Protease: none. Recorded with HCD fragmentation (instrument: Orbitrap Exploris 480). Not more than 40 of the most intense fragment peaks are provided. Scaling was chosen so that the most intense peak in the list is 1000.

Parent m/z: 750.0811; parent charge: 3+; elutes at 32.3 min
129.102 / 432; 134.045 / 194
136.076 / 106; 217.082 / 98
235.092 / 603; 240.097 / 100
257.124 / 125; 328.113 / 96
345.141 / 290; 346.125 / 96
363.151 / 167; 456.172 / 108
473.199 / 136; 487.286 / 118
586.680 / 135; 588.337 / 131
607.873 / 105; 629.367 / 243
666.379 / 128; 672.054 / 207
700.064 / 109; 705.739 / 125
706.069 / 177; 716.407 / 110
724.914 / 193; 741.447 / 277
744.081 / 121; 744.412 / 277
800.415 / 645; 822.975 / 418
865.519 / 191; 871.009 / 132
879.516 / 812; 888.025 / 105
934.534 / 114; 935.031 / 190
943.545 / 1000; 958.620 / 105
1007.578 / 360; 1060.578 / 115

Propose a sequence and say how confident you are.
KGTTVTPDKRKGLVYIQQTD (high)

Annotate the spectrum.
134.045 y1
235.092 y2
363.151 y3
724.914 y12++
1060.578 y19++
487.286 b5
588.337 b6
800.415 b8
741.447 b14++
822.975 b15++
879.516 b16++
943.545 b17++
1007.578 b18++
217.082 y2-H2O
345.141 y3-H2O
346.125 y3-NH3
473.199 y4-H2O
716.407 y12-NH3++
871.009 b16-NH3++
934.534 b17-H2O++
935.031 b17-NH3++
744.081 parent-H2O+++
744.412 parent-NH3+++
257.124 internal QQ
136.076 imm(Y)

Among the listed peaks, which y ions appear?
y1, y2, y3, y12 and y19.

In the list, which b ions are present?
b5, b6, b8, b14, b15, b16, b17 and b18.

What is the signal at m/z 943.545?
The ion b17++ gives the peak at m/z 943.545; it corresponds to the first 17 residues (KGTTVTPDKRKGLVYIQ), charge 2+.